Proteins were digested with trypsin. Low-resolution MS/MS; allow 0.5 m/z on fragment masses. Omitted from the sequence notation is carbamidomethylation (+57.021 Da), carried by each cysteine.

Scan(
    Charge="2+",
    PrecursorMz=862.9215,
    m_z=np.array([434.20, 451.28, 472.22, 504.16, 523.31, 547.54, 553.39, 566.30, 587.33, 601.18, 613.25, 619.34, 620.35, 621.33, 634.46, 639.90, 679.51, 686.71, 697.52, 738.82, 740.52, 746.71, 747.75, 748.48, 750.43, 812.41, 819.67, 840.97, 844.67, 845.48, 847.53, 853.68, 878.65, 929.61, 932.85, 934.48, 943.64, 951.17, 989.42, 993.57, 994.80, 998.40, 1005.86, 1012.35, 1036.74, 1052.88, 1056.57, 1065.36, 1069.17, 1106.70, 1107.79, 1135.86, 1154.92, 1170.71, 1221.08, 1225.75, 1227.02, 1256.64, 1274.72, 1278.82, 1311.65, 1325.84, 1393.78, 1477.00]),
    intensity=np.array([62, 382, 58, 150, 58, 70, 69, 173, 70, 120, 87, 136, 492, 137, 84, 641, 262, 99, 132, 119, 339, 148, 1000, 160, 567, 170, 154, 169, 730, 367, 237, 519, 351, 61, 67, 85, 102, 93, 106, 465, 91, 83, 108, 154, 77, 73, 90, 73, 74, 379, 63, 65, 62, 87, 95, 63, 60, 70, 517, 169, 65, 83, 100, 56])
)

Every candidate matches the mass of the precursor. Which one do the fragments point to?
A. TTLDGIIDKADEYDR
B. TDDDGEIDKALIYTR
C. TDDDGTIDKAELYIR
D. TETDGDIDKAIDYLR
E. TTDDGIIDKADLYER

TETDGDIDKAIDYLR, candidate D. The number of matched b and y ions is 4 for A, 9 for B, 8 for C, 19 for D and 1 for E.

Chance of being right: 99%
What each peak is:
- y3-17, 434.20
- y3, 451.28
- b5, 504.16
- y4, 566.30
- b6-18, 601.18
- b6, 619.34
- y11^2+, 639.90
- y5, 679.51
- y12^2+, 697.52
- y13^2+, 747.75
- y6, 750.43
- y14^2+, 812.41
- b8, 847.53
- p-18^2+, 853.68
- y7, 878.65
- y8, 993.57
- y9, 1106.70
- y9 iso1, 1107.79
- b12-18, 1256.64
- b12, 1274.72
- y11, 1278.82
- y12, 1393.78
- y13-18, 1477.00